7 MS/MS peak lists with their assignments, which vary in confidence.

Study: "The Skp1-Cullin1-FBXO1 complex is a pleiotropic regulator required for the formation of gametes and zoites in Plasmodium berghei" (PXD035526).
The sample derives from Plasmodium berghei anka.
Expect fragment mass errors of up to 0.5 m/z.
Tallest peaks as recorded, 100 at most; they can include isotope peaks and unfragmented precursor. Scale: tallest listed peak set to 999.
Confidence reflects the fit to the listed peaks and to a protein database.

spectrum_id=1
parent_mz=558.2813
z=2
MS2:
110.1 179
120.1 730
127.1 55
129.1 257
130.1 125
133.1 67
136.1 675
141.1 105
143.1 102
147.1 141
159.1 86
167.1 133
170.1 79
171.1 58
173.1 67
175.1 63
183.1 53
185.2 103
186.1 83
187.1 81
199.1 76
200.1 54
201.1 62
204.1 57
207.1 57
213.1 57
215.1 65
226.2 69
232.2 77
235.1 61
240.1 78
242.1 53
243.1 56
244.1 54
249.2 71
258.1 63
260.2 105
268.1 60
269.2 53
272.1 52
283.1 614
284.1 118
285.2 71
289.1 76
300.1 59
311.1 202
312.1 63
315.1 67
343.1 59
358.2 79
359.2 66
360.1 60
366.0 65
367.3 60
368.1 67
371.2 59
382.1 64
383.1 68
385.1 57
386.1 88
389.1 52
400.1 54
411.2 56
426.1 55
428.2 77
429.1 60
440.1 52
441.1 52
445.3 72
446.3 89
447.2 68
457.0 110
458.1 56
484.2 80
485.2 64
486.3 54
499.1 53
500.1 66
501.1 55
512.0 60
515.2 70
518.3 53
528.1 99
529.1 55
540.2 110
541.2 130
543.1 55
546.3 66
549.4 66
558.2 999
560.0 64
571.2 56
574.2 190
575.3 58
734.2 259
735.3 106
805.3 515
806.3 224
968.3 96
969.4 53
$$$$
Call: FYAC[Carbamidomethyl]GASVIK, confident, 99%
PTMs: carbamidomethylation on C4; Molecular formula: C51H78N12O14S; Measured neutral mass: 1114.548 Da
Peak assignments: y_1-H2O 129.1, immonium Y 136.1, y_1 147.1, y_2-H2O 242.1, y_2-NH3 243.1, y_2 260.2, a_2 283.1, b_2 311.1, b_3 382.1, y_4-H2O 428.2, y_4 446.3, y_5-H2O 499.1, precursor-H2O^2 549.4, a_5 571.2, y_6 574.2, y_6 iso1 575.3, y_7 734.2, y_7 iso1 735.3, y_8 805.3, y_8 iso1 806.3, y_9 968.3

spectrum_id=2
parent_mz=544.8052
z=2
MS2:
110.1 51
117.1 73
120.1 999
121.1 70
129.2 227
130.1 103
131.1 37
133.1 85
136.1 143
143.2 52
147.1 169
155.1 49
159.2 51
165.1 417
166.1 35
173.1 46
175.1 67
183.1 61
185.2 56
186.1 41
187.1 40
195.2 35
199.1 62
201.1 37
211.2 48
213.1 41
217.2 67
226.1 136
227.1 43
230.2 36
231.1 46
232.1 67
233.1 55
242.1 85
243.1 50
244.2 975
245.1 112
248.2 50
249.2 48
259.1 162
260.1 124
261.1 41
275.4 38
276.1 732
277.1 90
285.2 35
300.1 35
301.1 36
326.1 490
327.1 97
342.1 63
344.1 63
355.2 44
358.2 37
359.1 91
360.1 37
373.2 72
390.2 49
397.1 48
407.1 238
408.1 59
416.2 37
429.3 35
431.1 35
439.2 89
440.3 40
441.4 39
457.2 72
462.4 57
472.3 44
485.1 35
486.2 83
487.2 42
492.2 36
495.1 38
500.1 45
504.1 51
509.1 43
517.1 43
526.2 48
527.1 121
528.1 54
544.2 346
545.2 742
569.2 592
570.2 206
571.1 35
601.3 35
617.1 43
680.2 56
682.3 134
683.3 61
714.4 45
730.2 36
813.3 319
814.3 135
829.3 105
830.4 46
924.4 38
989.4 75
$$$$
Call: KM[Oxidation]PVIEDLK, confident, 99%
PTMs: oxidation on M2; Molecular formula: C48H85N11O15S; Measured neutral mass: 1087.596 Da
Peak assignments: y_1 147.1, y_2-H2O 242.1, b_2-NH3 259.1, y_2 260.1, b_2 276.1, b_3-H2O 355.2, y_6^2 359.1, b_3 373.2, y_7^2 407.1, b_4 472.3, y_4-H2O 486.2, b_6 714.4, y_7 813.3, y_7 iso1 814.3, b_7 829.3, b_7 iso1 830.4, b_8-H2O 924.4

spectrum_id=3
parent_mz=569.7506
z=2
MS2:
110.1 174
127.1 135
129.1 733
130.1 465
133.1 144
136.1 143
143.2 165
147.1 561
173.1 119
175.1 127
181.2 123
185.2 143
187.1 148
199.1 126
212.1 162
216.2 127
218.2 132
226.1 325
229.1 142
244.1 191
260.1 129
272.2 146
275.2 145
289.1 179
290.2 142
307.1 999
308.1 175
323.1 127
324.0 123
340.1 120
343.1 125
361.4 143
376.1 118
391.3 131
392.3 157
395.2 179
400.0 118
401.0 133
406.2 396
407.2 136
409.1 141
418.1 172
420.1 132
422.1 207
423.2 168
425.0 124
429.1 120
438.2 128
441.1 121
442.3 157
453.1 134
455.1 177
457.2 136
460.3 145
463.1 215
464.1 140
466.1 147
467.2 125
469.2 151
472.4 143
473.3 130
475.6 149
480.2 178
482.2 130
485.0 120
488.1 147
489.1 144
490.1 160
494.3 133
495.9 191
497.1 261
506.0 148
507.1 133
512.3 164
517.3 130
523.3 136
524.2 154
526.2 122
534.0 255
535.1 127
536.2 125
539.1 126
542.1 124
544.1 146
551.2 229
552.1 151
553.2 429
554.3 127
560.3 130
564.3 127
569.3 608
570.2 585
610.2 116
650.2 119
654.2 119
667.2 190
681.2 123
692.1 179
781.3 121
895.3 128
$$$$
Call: ENNNNFVC[Carbamidomethyl]K, confident, 99%
PTMs: carbamidomethylation on C8; Molecular formula: C46H71N15O17S; Measured neutral mass: 1137.487 Da
Peak assignments: y_1-H2O 129.1, y_1 147.1, a_2 216.2, b_2-H2O 226.1, b_2 244.1, y_2-H2O 289.1, y_2 307.1, b_3-H2O 340.1, y_3 406.2, y_3 iso1 407.2, y_4 553.2, y_4 iso1 554.3, y_6 781.3, y_7 895.3

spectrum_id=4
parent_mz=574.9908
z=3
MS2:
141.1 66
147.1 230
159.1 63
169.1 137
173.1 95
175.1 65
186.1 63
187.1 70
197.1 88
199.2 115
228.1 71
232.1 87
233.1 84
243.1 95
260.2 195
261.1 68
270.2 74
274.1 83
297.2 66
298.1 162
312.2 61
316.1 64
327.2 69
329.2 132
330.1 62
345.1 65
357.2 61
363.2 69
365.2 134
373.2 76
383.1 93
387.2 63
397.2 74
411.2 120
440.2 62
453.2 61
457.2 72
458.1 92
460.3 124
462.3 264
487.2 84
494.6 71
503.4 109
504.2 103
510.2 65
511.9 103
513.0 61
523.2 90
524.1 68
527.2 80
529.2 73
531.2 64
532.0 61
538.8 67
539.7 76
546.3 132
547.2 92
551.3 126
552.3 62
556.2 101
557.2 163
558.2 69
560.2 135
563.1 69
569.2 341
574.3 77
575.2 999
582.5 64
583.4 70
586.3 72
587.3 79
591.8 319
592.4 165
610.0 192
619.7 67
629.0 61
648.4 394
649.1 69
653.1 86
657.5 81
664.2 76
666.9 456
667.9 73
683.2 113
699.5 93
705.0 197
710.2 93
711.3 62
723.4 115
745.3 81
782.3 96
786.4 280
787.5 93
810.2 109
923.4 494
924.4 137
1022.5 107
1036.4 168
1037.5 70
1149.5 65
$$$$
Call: QGELLC[Carbamidomethyl]VHSIVNIIK, confident, 99%
PTMs: carbamidomethylation on C6; Molecular formula: C76H131N21O22S; Measured neutral mass: 1721.951 Da
Peak assignments: y_1 147.1, b_2 186.1, y_2 260.2, b_3-NH3 298.1, y_3 373.2, y_8^2 462.3, y_4 487.2, y_9^2 511.9, y_5 586.3, y_10^2 591.8, b_11-H2O^2 610.0, y_11^2 648.4, b_12-H2O^2 666.9, y_6 699.5, y_12^2 705.0, y_7 786.4, y_7 iso1 787.5, y_8 923.4, y_8 iso1 924.4, y_9 1022.5

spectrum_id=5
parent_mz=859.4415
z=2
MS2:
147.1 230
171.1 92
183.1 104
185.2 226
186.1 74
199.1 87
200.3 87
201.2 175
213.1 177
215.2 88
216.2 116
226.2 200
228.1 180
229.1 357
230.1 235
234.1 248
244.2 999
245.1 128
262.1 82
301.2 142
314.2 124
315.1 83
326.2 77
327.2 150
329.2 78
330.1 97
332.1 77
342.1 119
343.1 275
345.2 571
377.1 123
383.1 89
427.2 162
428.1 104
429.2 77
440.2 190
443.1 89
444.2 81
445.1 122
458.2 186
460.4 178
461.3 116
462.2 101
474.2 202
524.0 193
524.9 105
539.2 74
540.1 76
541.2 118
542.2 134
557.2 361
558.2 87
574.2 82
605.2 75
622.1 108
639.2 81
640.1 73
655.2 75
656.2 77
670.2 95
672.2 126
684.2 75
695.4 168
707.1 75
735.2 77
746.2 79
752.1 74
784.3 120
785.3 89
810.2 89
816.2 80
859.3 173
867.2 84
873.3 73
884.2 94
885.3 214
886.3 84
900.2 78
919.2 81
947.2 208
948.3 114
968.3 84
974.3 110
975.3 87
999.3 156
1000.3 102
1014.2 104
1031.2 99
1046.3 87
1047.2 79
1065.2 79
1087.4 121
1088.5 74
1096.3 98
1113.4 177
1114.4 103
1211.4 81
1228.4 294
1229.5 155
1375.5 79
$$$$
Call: IN[Deamidated]NFDNNTNIVLTPK, likely, 70%; INN[Deamidated]FDNNTNIVLTPK, unlikely, 25%
Same sequence; the site is what is uncertain.
Measured neutral mass: 1716.868 Da
Peak assignments (top candidate): y_1 147.1, y_2-H2O 226.2, b_2 229.1, y_2 244.2, b_3-NH3 326.2, b_3 343.1, y_3 345.2, y_4-H2O 440.2, y_4 458.2, y_5-H2O 539.2, y_5 557.2, y_5 iso1 558.2, b_5 605.2, y_6 670.2, y_7 784.3, b_7-NH3 816.2, y_8 885.3, y_8 iso1 886.3, y_9 999.3, y_9 iso1 1000.3, b_9-NH3 1031.2, y_10 1113.4, y_10 iso1 1114.4, y_11 1228.4, y_11 iso1 1229.5, y_12 1375.5

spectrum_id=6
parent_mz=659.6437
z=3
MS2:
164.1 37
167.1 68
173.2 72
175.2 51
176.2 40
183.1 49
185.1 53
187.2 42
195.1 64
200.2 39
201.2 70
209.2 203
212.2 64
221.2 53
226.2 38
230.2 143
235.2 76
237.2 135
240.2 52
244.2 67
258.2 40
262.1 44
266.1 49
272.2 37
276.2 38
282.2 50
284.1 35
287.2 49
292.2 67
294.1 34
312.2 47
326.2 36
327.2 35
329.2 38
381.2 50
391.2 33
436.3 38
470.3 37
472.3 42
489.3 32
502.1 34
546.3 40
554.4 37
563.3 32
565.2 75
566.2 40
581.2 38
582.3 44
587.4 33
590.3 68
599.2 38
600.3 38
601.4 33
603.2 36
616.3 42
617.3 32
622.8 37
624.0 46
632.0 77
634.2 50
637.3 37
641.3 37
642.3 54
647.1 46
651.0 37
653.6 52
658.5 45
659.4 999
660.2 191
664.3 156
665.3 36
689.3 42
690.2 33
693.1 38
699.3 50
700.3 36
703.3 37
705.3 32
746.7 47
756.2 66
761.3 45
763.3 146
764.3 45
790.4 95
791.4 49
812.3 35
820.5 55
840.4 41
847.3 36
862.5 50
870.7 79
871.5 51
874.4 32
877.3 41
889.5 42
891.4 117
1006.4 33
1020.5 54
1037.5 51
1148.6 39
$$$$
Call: HVTFDN[Deamidated]NQEKVVEC[Carbamidomethyl]TR, probable, 90%; HVTFDNN[Deamidated]QEKVVEC[Carbamidomethyl]TR, unlikely, 10%
Same sequence; the site is what is uncertain.
PTMs: deamidation on N6 and carbamidomethylation on C14; Molecular formula: C82H129N25O30S; Measured neutral mass: 1975.909 Da
Peak assignments (top candidate): y_1 175.2, a_2 209.2, b_2 237.2, y_2 276.2, y_3 436.3, y_4 565.2, y_10^2 632.0, y_5 664.3, y_5 iso1 665.3, y_11^2 689.3, y_6 763.3, y_6 iso1 764.3, b_7-NH3 812.3, y_13^2 820.5, y_14^2 870.7, y_7-NH3 874.4, y_7 891.4, y_8 1020.5, y_9 1148.6

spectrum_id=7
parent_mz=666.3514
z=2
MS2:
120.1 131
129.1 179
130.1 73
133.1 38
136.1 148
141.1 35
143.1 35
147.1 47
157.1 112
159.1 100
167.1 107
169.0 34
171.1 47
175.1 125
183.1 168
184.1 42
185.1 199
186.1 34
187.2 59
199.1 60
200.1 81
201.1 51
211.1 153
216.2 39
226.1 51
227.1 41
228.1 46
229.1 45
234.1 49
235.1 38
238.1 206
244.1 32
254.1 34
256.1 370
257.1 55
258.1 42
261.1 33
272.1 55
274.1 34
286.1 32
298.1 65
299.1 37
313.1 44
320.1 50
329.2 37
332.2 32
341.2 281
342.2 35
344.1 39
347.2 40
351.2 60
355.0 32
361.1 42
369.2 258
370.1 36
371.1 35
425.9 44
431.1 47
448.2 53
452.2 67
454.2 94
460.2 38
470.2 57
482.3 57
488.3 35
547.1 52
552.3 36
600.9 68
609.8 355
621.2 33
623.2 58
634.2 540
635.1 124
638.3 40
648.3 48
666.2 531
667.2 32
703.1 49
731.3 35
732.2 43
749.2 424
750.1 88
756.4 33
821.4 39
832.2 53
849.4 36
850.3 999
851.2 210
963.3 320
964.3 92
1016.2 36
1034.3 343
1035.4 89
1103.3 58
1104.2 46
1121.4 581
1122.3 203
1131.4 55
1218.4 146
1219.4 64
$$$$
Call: IPSAITN[Deamidated]SVSWR, confident, 99%
PTMs: deamidation on N7; Molecular formula: C59H94N16O19; Measured neutral mass: 1330.688 Da
Peak assignments: y_1-H2O 157.1, immonium W 159.1, y_1 175.1, a_2 183.1, b_2 211.1, b_3 298.1, a_4 341.2, y_2-NH3 344.1, b_4-H2O 351.2, y_2 361.1, b_4 369.2, b_4 iso1 370.1, y_3-NH3 431.1, y_3 448.2, a_5 454.2, y_4 547.1, y_11^2 609.8, y_5 634.2, y_5 iso1 635.1, y_6-H2O 731.3, y_6-NH3 732.2, y_6 749.2, y_6 iso1 750.1, y_7-H2O 832.2, y_7 850.3, y_7 iso1 851.2, y_8 963.3, y_8 iso1 964.3, y_9 1034.3, y_9 iso1 1035.4, y_10-H2O 1103.3, y_10-H2O iso1 1104.2, y_10 1121.4, y_10 iso1 1122.3, y_11 1218.4, y_11 iso1 1219.4